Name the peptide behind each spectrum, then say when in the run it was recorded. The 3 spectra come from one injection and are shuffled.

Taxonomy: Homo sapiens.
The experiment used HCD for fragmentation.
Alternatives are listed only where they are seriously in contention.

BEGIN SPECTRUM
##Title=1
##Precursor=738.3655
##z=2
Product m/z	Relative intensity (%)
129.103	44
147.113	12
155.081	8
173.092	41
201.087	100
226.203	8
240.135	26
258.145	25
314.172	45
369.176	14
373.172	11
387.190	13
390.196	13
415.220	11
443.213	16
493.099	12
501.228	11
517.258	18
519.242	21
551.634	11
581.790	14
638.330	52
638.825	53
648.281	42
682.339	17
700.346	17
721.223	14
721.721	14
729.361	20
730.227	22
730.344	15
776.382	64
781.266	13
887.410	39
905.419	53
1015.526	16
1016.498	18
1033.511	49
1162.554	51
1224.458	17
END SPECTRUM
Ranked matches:
1. AEIEKEKEENEK (secure)
Ion assignments:
y1-18	129.103
y1	147.113
a2	173.092
b2	201.087
y2-18	258.145
b3	314.172
int(EKE-18)	369.176
y3-17	373.172
int(EKE)	387.190
y3	390.196
a4	415.220
b4	443.213
y4-18	501.228
y8^2	517.258
y4	519.242
y9^2	581.790
y10^2	638.330
y5	648.281
b6-18	682.339
b6	700.346
parent-18^2	729.361
y6	776.382
y7-18	887.410
y7	905.419
y8-17	1016.498
y8	1033.511
y9	1162.554
Retention time: 23.8 min

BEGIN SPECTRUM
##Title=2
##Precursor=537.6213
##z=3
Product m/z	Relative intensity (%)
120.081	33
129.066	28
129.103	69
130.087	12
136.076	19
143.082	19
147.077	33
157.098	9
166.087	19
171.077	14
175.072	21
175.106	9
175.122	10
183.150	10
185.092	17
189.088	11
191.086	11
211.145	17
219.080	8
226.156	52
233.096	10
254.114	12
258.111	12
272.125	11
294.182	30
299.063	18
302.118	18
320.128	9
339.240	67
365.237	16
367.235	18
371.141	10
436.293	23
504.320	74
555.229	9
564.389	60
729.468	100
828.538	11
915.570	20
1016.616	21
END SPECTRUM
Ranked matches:
1. SSTTSMTSVPKPLKF (secure)
Ion assignments:
immonium F	120.081
a2	147.077
y1	166.087
int(ST-18)	171.077
b2	175.072
int(PL-28)	183.150
int(ST)	189.088
int(SM-28)	191.086
int(PL)	211.145
int(SM)	219.080
int(PK)	226.156
int(MT)	233.096
b3-18	258.111
y2	294.182
int(TSM-18)	302.118
int(TSM)	320.128
int(KPL)	339.240
y6^2	365.237
int(PKPL)	436.293
y4	504.320
int(PKPLK)	564.389
y6	729.468
y7	828.538
y8	915.570
y9	1016.616
Retention time: 41.7 min

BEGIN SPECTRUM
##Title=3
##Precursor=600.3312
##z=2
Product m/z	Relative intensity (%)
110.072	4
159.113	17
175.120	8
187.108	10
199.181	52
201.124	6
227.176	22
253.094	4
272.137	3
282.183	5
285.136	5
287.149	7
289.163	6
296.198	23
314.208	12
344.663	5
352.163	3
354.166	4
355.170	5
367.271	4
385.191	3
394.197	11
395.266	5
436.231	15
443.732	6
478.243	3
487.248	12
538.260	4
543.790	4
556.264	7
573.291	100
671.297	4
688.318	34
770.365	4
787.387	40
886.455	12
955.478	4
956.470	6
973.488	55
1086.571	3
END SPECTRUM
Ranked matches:
1. LLSVVDHFNR (secure)
Ion assignments:
immonium H	110.072
int(SV-28)	159.113
y1	175.120
int(SV)	187.108
a2	199.181
int(LS)	201.124
b2	227.176
int(DH)	253.094
y2-17	272.137
int(HF)	285.136
y2	289.163
b3-18	296.198
b3	314.208
y5^2	344.663
int(VDH)	352.163
y6-18^2	385.191
y6^2	394.197
b4-18	395.266
y3	436.231
y7^2	443.732
y8-18^2	478.243
y8^2	487.248
y9^2	543.790
y4-17	556.264
y4	573.291
y5-17	671.297
y5	688.318
y6-17	770.365
y6	787.387
y7	886.455
y8-18	955.478
y8-17	956.470
y8	973.488
y9	1086.571
Retention time: 60.2 min